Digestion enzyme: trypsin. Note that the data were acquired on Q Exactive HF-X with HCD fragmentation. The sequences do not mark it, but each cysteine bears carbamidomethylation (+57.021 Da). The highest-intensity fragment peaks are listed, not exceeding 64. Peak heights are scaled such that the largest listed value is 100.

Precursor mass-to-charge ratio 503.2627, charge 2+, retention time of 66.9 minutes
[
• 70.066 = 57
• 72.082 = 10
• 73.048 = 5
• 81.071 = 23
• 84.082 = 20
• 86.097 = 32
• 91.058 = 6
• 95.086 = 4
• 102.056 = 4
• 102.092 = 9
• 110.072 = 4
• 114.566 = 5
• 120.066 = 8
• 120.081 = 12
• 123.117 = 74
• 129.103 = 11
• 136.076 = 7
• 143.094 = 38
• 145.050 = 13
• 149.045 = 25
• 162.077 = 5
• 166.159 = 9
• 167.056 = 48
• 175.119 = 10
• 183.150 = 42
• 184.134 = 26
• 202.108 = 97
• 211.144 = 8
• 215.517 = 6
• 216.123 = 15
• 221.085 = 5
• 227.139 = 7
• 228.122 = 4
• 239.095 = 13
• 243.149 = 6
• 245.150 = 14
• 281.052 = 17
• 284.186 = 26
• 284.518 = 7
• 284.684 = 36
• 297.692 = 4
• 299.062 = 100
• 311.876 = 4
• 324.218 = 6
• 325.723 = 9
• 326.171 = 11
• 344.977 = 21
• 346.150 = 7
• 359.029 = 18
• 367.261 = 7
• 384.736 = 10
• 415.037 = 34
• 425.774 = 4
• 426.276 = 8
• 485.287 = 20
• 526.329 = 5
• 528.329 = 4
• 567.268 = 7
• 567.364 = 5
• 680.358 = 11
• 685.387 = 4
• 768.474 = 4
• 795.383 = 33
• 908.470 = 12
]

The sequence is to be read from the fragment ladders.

The 2+ precursor at m/z 503.2627 corresponds to a neutral mass of 1004.511 Da.

y ladder, read from the C-terminal end, beginning with water plus a proton (19.018):
y1 175.119: +156.101 = R
y(n) 567.268: +392.149 = residues not identified by this step
y(n) 680.358: +113.090 = L/I
y(n) 795.383: +115.025 = D
y(n) 908.470: +113.087 = L/I
Gap from the last y ion to MH+: 97.05 = P

b ladder (N-terminus first), start = proton (1.007):
b2 211.144: +210.137 = possibly L/I + P (order not shown)
b3 326.171: +115.027 = D

These steps get as far as PLDL<gap 392.149>R, leaving the gaps open. Read L as L or I.

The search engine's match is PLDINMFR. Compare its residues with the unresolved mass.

The gap of 392.149 is NMF, calculated 392.152.
Whole peptide: calculated 1004.511 Da, measured 1004.511.

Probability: 99%
Peak labels:
y1 175.119
y4 567.268
y5 680.358
y6 795.383
y7 908.470
b2 211.144
b3 326.171
a2 183.150
imm(P) 70.066
imm(L/I) 86.097
imm(F) 120.081